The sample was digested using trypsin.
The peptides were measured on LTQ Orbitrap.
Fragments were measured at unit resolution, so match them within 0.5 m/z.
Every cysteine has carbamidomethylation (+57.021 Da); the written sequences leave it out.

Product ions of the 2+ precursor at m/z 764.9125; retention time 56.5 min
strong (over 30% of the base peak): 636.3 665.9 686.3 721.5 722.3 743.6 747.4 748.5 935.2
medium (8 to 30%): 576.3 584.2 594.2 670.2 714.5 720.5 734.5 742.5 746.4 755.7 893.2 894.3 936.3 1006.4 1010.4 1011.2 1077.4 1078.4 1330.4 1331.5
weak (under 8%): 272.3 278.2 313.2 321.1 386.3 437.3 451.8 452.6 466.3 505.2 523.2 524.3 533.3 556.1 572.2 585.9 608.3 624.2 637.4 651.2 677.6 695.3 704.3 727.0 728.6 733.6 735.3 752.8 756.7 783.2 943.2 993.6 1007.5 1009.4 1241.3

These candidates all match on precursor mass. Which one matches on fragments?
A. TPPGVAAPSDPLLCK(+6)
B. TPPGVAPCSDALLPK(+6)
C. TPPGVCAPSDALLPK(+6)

A - TPPGVAAPSDPLLCK(+6). How many b and y ions match? 12 for A, 7 for B and 5 for C.

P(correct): 0.99
Peak labels: {"313.2": "y2", "505.2": "b6-H2O", "523.2": "b6", "576.3": "b7-H2O", "594.2": "b7", "636.3": "y5", "637.4": "y5 13C", "665.9": "y13++", "714.5": "y14++", "755.7": "p-H2O++", "893.2": "b10", "894.3": "b10 13C", "935.2": "y8", "936.3": "y8 13C", "1006.4": "y9", "1007.5": "y9 13C", "1077.4": "y10", "1078.4": "y10 13C", "1330.4": "y13", "1331.5": "y13 13C"}